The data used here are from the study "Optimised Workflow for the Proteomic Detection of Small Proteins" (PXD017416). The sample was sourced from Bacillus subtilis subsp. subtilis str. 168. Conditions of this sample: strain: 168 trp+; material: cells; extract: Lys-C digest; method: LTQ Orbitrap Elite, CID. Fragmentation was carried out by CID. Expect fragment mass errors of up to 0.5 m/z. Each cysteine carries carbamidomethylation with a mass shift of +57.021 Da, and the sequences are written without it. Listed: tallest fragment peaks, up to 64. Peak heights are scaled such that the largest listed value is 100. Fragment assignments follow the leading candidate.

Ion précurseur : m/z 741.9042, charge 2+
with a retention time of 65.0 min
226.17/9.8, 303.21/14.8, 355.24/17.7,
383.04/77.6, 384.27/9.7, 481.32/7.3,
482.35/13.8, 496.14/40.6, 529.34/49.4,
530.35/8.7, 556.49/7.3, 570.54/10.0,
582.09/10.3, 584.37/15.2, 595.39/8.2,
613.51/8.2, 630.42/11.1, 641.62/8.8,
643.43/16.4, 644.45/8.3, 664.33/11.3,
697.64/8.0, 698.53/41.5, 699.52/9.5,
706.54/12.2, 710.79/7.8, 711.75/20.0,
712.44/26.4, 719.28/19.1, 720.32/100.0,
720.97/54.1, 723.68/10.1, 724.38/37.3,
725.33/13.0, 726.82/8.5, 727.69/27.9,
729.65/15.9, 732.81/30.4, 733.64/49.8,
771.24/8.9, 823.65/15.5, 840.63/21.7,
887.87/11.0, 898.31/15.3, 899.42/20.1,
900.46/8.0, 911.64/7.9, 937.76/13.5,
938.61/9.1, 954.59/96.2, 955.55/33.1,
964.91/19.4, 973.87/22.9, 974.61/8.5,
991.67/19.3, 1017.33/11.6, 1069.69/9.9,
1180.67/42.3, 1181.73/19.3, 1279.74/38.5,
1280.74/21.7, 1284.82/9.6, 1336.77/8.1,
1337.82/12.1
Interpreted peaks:
  303.21 y(3) +VGK
  529.34 y(5) +PE
  643.43 y(6) +N
  899.42 y(10)
  1069.69 y(12) +GL
  584.37 b(5)
  712.44 b(7) +GA
  840.63 b(9) +GA
  954.59 b(10) +N
  1180.67 b(12) +PE
  1279.74 b(13) +V
  1336.77 b(14) +G
  556.49 a(5)
  613.51 y(13)(2+) or a(6)
  732.81 precursor-H2O(2+)
  530.35 y(5) M+1
  644.45 y(6) M+1
  900.46 y(10) M+1
  955.55 b(10) M+1
  1181.73 b(12) M+1
  1280.74 b(13) M+1
Ranked matches: {"(carb)-LTRGLGAGANPEVGK": "75%"}